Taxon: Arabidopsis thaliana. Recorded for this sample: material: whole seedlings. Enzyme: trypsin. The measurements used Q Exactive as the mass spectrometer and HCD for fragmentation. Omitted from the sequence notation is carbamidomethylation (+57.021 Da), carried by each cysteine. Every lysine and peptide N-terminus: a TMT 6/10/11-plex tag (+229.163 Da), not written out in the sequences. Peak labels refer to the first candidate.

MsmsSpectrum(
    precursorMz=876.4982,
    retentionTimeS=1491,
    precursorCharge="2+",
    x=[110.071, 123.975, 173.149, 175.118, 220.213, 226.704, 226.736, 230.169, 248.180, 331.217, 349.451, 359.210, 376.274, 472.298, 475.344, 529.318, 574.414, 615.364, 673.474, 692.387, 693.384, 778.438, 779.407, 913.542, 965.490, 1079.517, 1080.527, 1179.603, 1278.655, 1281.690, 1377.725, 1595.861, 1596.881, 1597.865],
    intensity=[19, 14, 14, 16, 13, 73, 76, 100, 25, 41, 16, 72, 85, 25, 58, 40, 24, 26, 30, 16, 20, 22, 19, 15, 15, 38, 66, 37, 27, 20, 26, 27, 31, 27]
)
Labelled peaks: 376.274 y1; 475.344 y2; 574.414 y3; 673.474 y4; 359.210 b1; 472.298 b2; 529.318 b3; 692.387 b4; 779.407 b5; 1079.517 b8; 331.217 a1; 230.169 cleaved tag
Assignment: EIGYSNADVVVK, probability 99%
Monoisotopic mass: 1750.9871 Da
Explained intensity: 47%
Bond coverage: 9 of 11
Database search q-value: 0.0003